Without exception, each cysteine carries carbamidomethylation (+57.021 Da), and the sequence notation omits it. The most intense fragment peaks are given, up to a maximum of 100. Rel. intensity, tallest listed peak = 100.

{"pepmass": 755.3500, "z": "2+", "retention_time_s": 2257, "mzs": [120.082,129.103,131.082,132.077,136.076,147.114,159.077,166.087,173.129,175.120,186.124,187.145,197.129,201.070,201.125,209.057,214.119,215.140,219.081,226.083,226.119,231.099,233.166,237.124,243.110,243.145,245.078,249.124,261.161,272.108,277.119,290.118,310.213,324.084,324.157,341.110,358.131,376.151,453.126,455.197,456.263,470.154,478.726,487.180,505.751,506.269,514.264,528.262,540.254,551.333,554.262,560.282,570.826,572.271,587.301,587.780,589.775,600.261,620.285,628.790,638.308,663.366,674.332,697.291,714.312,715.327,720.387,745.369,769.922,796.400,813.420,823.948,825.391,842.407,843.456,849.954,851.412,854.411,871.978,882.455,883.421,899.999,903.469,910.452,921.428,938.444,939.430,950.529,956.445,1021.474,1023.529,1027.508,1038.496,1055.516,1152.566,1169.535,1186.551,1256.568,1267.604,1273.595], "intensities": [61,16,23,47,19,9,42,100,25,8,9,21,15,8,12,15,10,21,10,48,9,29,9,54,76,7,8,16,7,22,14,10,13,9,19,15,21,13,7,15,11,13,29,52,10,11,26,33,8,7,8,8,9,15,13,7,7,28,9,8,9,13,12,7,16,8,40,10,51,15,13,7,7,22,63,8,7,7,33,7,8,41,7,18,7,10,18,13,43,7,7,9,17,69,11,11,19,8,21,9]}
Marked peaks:
  120.082 Imm-F
  131.082 internal SA-CO
  159.077 internal SA
  166.087 y1
  186.124 internal NV-CO
  201.070 internal MS-H2O
  214.119 internal NV
  219.081 internal MS
  226.083 b2-NH3
  237.124 y2
  243.110 b2
  243.145 internal NK
  245.078 internal DE
  272.108 internal MSA-H2O
  290.118 internal MSA
  324.157 y3
  341.110 b3-NH3
  358.131 b3
  455.197 y4
  470.154 b4-NH3
  478.726 b8^2
  487.180 b4
  528.262 b9^2
  554.262 y5
  572.271 a5
  600.261 b5
  628.790 b11-NH3^2
  697.291 b6-NH3
  714.312 b6
  796.400 y7
  842.407 b7
  910.452 y8
  938.444 b8-H2O
  939.430 b8-NH3
  956.445 b8
  1023.529 y9
  1038.496 b9-NH3
  1055.516 b9
  1152.566 y10
  1169.535 b10-NH3
  1186.551 b10
  1256.568 b11-NH3
  1267.604 y11
  1273.595 b11
Match: NQDEINKNVMSAF 90%
Share of listed intensity explained: 56%; Cleavages seen: 11 of 12; Taxon: Homo sapiens; Precursor neutral mass: 1508.685 Da

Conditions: Organism of origin: Homo sapiens. Precursor fragmentation: HCD.